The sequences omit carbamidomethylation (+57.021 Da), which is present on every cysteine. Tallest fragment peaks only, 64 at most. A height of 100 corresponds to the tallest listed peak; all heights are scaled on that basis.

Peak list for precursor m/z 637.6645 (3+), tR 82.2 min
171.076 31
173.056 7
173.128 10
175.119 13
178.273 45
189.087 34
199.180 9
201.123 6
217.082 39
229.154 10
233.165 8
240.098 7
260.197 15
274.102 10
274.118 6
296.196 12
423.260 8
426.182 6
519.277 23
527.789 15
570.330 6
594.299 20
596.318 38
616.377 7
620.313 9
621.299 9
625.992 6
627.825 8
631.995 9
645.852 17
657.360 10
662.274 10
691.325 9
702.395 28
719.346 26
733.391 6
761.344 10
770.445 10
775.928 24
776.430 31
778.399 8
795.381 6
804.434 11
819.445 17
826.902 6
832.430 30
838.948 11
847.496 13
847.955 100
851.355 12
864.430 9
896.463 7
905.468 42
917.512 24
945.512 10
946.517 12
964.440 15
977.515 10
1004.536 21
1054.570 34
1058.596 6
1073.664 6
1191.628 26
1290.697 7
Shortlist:
#1 TDGSFLVHHFLSFYLK: 99%
Formula: C93H131N21O23
Monoisotopic mass: 1909.9727 Da
Error: -0.5 ppm
Fragment ions: y2 = 260.197 | y3 = 423.260 | y4 = 570.330 | y5 = 657.360 | y6 = 770.445 | y7 = 917.512 | y8 = 1054.570 | y8^2+ = 527.789 | y9 = 1191.628 | y9^2+ = 596.318 | y10 = 1290.697 | y10^2+ = 645.852 | y11^2+ = 702.395 | y12^2+ = 775.928 | y13^2+ = 819.445 | y14^2+ = 847.955 | y15^2+ = 905.468 | b2 = 217.082 | b3 = 274.102 | y8-NH3^2+ = 519.277 | y14-H2O^2+ = 838.948 | y15-H2O^2+ = 896.463 | a2 = 189.087 | p-NH3^3+ = 631.995 | int. DG = 173.056 | int. LS-CO = 173.128 | int. LS = 201.123 | y12^2+ isotope = 776.430

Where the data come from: Digestion of the proteins employed trypsin. These spectra were measured on Orbitrap Fusion Lumos.